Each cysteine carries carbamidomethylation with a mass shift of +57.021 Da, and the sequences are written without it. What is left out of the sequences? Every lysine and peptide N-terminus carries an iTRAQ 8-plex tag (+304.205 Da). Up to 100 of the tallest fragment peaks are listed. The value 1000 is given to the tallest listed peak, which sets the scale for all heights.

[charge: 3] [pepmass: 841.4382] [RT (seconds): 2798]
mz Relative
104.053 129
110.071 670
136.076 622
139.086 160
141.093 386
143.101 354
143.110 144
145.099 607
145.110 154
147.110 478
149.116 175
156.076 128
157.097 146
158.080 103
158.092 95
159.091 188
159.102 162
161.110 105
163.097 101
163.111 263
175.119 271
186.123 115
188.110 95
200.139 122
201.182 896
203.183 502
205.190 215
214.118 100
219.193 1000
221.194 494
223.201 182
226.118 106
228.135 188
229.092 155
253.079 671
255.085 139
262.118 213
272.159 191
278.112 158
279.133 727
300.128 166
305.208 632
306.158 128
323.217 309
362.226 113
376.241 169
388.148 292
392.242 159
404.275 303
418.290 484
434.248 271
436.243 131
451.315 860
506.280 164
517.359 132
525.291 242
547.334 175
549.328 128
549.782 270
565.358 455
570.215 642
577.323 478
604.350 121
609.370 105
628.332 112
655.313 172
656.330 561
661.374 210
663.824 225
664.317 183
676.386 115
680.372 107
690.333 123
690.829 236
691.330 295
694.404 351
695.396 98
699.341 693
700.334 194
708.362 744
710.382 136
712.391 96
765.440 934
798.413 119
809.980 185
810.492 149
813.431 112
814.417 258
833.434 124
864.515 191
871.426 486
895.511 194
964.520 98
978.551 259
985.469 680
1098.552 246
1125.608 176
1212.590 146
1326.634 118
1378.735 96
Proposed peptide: SNAMYNLNNAFNVAENK
Chance of being right: 99%
Molecular formula: C95[13C]14H172N30[15N]2O34S
Precursor error: +3.3 ppm
Peak labels: 104.053 Imm-M | 136.076 Imm-Y | 300.128 internal-NNA | 392.242 b1 | 451.315 y1 | 506.280 b2 | 549.328 a3 | 565.358 y2 | 577.323 b3 | 676.386 y3-H2O | 680.372 a4 | 691.330 b4-NH3 | 694.404 y3 | 708.362 b4 | 765.440 y4 | 864.515 y5 | 871.426 b5 | 978.551 y6 | 985.469 b6 | 1098.552 b7 | 1125.608 y7 | 1212.590 b8 | 1326.634 b9

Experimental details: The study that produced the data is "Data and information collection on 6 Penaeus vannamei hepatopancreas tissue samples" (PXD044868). Sample from Penaeus vannamei. Experimental condition: material: hepatopancreas; treatment: white spot syndrome virus infection; time: 12 h post infection. Protease for the digest: trypsin. The instrument in this experiment was Q Exactive HF.